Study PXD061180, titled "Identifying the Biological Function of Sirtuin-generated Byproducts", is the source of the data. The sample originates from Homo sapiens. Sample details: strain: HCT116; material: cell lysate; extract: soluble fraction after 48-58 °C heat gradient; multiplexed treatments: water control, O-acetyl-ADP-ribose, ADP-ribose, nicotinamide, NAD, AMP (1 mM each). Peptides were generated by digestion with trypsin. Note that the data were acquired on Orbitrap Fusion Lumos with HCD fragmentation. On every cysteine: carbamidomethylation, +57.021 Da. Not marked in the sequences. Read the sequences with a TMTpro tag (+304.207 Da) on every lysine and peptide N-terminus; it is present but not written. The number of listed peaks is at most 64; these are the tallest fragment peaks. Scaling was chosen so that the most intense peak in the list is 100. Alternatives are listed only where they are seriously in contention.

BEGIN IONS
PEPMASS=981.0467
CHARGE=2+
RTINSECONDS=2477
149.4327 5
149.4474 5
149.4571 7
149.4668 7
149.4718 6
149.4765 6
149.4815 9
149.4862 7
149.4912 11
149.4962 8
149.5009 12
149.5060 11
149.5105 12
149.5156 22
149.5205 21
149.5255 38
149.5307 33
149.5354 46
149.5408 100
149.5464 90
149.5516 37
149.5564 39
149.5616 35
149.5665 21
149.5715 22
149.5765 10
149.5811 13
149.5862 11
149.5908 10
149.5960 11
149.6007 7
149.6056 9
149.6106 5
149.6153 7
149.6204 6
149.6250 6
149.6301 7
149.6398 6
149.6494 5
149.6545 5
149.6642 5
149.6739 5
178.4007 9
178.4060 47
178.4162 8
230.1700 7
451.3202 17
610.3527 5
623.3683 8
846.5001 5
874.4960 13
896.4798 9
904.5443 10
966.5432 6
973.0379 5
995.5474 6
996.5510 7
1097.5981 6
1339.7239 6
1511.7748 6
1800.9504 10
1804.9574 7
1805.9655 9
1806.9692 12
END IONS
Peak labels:
y1: 451.3202
b3: 610.3527
y3: 623.3683
b6: 896.4798
y6: 966.5432
b7: 995.5474
b7 M+1: 996.5510
Proposed peptides:
#1 GTFASQVTLEGDK: about even
Measured neutral mass: 1960.079 Da